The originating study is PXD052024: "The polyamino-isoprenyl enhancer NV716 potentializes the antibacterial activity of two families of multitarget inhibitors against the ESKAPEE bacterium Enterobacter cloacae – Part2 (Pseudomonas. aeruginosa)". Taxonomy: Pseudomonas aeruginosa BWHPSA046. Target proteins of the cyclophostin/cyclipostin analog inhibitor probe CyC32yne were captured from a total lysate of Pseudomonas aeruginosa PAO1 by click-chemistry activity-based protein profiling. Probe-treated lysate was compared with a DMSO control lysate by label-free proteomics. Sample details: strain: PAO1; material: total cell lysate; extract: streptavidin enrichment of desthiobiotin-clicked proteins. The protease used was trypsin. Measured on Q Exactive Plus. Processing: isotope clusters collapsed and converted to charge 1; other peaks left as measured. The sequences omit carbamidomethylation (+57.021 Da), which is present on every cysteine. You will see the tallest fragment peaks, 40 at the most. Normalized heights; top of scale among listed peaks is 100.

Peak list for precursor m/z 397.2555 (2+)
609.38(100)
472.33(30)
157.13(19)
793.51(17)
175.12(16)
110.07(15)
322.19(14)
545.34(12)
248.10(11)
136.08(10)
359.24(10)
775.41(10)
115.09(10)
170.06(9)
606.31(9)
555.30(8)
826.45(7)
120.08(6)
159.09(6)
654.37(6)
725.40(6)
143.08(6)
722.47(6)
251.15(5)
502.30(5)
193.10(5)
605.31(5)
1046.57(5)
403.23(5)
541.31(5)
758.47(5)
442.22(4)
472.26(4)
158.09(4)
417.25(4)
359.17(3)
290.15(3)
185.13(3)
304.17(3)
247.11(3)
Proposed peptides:
- AIHLAIR (95%)
Modified residues: none; Elemental formula: C36H64N12O8; Calculated mass: 792.4970 Da; Error: -0.7 ppm; Protein: Leucine--tRNA ligase (leuS, Q9HX33); Protein's organism: Pseudomonas aeruginosa; Observed mass: 792.496 Da
Fragment matches:
ion	m/z
y1	175.12
y3	359.24
y4	472.33
y5	609.38
y6	722.47
b2	185.13
b3	322.19
y1-NH3	158.09
b3-H2O	304.17
a2	157.13
IH internal	251.15
H immonium	110.07